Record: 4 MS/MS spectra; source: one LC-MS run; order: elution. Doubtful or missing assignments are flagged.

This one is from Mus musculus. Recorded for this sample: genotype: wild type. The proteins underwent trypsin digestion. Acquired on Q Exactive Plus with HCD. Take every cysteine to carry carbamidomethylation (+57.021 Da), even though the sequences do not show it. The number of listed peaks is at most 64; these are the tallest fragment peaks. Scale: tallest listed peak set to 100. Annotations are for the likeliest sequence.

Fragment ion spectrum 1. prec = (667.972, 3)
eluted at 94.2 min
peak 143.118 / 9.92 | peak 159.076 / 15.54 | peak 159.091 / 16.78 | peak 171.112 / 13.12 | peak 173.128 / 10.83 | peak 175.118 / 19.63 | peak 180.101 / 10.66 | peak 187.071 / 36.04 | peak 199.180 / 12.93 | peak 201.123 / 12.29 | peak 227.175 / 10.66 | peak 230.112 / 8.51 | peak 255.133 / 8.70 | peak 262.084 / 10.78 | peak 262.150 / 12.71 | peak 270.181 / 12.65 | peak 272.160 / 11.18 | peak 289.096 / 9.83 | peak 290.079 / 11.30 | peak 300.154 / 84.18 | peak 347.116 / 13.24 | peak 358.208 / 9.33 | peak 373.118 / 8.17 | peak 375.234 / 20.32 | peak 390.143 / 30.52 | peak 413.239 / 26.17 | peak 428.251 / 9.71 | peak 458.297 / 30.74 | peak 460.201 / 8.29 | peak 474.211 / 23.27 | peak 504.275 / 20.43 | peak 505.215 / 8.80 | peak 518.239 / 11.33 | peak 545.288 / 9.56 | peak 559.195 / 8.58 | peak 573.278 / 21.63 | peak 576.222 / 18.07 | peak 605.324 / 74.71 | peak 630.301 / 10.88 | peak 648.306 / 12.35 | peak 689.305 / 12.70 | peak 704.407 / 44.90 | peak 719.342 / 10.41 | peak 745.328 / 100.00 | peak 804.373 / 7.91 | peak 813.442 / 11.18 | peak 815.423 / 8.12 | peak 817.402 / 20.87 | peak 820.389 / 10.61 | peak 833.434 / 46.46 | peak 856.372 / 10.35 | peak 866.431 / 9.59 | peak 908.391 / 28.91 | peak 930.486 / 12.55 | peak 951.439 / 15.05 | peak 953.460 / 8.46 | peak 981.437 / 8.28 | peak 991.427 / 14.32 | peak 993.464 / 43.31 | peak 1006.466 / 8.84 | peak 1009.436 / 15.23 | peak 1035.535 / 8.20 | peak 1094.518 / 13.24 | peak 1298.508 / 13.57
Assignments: -
Possible identities: no confident match

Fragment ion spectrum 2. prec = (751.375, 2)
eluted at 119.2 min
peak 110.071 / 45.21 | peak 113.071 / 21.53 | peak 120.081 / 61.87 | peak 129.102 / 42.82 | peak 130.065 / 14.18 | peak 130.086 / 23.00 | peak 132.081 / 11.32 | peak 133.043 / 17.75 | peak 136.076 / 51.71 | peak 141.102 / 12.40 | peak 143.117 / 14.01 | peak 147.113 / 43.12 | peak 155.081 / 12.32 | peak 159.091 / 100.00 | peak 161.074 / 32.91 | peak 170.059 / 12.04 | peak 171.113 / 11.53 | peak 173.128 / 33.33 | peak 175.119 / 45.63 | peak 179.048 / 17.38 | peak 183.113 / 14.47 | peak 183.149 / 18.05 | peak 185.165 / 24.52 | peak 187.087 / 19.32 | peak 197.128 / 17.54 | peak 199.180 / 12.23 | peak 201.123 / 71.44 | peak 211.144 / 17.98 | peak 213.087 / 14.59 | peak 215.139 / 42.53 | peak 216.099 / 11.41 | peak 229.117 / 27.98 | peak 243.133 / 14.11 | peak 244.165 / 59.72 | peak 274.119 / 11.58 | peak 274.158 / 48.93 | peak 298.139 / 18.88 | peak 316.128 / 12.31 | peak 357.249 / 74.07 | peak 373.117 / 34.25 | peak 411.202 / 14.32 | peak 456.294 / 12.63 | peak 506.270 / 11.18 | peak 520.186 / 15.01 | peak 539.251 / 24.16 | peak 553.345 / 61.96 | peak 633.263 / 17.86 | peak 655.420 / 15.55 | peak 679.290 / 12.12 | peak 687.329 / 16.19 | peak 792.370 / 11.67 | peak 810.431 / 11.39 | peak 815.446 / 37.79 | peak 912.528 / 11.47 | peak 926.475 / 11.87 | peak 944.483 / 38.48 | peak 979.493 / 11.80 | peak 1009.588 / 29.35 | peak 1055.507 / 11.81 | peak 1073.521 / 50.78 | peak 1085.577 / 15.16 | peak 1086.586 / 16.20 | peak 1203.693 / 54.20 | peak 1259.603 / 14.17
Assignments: 159.091: W immonium; 357.249: y3; 244.165: y2; 1073.521: y9; 147.113: y1; 129.102: y1-18; 215.139: a2; 944.483: y8; 815.446: y7; 130.086: y1-17; 133.043: C(cam) immonium; 655.420: y6; 411.202: b3-18; 1259.603: y10; 243.133: b2; 926.475: y8-18; 1055.507: y9-18
Possible identities:
1) ELWEECGLQLPK - 0.98
Mods: only the fixed ones
Share of listed intensity explained: 36%
Taxon: Mus musculus

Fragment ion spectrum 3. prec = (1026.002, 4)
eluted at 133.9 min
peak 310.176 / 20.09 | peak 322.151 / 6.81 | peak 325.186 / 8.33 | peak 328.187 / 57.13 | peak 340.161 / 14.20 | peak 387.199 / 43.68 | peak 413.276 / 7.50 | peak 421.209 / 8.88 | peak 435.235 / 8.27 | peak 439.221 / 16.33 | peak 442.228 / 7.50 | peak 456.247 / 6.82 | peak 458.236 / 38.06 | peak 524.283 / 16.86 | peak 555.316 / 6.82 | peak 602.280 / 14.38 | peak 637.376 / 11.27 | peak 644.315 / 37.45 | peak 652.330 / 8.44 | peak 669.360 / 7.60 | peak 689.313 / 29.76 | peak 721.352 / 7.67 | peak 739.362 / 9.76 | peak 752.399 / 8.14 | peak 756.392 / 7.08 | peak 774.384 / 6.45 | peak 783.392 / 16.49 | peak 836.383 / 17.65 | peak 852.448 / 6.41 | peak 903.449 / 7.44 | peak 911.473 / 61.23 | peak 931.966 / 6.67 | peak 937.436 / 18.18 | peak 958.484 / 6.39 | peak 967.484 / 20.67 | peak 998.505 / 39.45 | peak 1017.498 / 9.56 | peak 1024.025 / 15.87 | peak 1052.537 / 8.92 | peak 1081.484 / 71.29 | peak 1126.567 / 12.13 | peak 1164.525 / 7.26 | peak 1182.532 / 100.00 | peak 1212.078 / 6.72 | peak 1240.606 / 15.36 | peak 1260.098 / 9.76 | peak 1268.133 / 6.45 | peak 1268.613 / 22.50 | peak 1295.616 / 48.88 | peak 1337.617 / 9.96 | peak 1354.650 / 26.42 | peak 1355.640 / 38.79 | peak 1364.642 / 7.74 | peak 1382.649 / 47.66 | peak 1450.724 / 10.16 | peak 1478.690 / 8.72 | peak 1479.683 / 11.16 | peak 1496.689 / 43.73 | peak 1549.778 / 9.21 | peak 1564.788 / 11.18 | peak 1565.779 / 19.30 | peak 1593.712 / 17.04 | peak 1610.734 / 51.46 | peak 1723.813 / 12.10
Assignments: -
Possible identities: unknown

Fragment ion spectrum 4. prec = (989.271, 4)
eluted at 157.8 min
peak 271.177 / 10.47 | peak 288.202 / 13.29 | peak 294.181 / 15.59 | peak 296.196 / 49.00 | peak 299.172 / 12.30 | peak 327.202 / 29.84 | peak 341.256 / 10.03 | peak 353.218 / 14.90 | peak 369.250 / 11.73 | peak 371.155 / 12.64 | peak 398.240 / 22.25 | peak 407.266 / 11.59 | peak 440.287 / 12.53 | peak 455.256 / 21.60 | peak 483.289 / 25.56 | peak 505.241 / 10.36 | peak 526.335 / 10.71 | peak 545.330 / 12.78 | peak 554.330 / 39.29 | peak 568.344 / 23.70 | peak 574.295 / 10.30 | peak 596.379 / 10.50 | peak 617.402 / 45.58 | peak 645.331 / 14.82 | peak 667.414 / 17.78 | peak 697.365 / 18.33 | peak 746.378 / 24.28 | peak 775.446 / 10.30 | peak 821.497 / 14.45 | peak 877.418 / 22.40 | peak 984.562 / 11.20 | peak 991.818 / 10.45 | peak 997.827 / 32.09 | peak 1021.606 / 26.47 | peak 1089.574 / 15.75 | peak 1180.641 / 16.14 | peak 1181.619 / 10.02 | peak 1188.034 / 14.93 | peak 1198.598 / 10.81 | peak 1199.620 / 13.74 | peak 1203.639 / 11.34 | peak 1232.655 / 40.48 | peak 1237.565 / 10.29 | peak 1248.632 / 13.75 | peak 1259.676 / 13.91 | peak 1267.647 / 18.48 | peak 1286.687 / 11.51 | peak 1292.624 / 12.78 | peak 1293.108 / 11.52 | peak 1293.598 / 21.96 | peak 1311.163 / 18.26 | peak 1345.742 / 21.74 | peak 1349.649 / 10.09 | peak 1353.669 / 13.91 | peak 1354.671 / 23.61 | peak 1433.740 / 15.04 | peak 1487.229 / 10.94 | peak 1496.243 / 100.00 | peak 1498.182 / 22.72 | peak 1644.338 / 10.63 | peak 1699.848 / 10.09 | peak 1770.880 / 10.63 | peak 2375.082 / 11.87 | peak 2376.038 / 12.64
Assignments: -
Possible identities: unidentified